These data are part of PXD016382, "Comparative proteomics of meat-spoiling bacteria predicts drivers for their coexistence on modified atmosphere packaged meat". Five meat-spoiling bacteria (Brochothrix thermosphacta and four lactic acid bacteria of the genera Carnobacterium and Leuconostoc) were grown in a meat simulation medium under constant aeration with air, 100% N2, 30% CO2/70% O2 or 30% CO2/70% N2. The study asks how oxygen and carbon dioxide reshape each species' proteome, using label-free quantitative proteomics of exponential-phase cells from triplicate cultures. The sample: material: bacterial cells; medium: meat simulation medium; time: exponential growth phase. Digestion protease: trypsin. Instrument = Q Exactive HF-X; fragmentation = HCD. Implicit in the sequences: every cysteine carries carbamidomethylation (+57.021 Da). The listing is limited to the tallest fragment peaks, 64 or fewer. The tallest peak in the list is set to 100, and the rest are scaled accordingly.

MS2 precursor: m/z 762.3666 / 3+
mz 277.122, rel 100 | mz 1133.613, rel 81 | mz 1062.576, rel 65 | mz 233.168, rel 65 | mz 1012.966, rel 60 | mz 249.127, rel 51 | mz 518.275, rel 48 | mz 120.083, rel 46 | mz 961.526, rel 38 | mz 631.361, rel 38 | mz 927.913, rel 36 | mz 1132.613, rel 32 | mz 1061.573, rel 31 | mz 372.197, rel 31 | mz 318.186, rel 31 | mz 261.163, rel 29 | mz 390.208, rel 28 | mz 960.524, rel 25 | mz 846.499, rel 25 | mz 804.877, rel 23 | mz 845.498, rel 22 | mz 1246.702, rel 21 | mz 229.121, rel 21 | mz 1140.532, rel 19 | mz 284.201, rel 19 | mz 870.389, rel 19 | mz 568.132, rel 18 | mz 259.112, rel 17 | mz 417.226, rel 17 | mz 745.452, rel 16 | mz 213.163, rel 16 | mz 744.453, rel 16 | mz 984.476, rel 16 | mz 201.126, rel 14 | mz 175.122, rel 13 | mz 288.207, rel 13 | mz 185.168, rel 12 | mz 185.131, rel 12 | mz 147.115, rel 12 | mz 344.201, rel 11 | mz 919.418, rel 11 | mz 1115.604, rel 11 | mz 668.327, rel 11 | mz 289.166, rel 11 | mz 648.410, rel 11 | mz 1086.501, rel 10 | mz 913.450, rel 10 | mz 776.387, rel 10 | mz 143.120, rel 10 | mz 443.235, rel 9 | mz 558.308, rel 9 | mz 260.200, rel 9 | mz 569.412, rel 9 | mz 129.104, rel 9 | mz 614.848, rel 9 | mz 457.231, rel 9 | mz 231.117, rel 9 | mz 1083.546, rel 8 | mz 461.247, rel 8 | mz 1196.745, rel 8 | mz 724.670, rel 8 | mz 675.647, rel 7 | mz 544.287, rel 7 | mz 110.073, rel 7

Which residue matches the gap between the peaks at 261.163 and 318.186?
Taking the difference yields 57.023, in agreement with glycine (G), residue mass 57.021.

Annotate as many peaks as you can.
175.122 -> y1, 288.207 -> y2, 776.387 -> y6, 913.450 -> y7, 457.231 -> y7²⁺, 668.327 -> y11²⁺, 804.877 -> y14²⁺, 927.913 -> y16²⁺, 1012.966 -> y18²⁺, 675.647 -> y18³⁺, 1086.501 -> y19²⁺, 724.670 -> y19³⁺, 261.163 -> b2, 318.186 -> b3, 233.168 -> a2, 110.073 -> imm. H, 120.083 -> imm. F

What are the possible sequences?
1. LFGLDMSGEHDVAHTEEELR	almost certain, 99%